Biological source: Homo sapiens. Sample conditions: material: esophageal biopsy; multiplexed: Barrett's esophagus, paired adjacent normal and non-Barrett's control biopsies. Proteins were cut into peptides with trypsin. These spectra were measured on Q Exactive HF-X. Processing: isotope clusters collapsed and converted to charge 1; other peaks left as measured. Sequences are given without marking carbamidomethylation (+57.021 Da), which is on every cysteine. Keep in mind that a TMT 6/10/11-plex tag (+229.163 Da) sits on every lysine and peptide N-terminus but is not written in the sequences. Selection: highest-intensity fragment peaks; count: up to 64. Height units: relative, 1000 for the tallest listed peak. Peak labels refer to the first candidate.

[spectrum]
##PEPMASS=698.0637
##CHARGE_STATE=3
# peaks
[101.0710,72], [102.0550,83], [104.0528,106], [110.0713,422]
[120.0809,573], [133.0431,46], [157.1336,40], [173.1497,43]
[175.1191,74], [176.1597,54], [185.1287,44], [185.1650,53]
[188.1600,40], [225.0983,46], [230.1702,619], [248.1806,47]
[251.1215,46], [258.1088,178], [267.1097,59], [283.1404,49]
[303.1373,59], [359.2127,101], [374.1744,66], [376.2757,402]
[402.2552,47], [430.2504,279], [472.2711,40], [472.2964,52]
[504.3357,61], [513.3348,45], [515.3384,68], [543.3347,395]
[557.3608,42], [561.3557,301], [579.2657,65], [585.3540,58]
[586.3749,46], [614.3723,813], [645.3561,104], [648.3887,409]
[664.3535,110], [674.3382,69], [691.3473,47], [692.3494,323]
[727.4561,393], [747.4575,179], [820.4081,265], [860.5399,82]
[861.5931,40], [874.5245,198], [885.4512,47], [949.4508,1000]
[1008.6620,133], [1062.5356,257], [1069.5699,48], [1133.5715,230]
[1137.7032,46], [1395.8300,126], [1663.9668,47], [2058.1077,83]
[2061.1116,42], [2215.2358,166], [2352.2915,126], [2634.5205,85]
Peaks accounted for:
101.0710: imm(Q)
102.0550: imm(E)
104.0528: imm(M)
230.1702: cleaved tag
376.2757: y1
504.3357: y2
561.3557: y3
579.2657: b3
648.3887: y4
664.3535: a4
674.3382: b4-H2O
692.3494: b4
747.4575: y5
820.4081: b5
860.5399: y6
885.4512: b6-CH4SO
949.4508: b6
1062.5356: b7
1069.5699: b8-CH4SO
1133.5715: b8
Candidate: DM(+15.99)SIQELAVLVSGQK
Chance of being right: 99%
Modifications: oxidation on M2; Theoretical neutral mass: 2091.1651 Da; Precursor error: +2.0 ppm; Share of listed intensity explained: 46%; Bond coverage: 12 of 14; Protein: Periplakin (PPL, O60437); Species: Homo sapiens; Residues the ladder does not order: D1-S3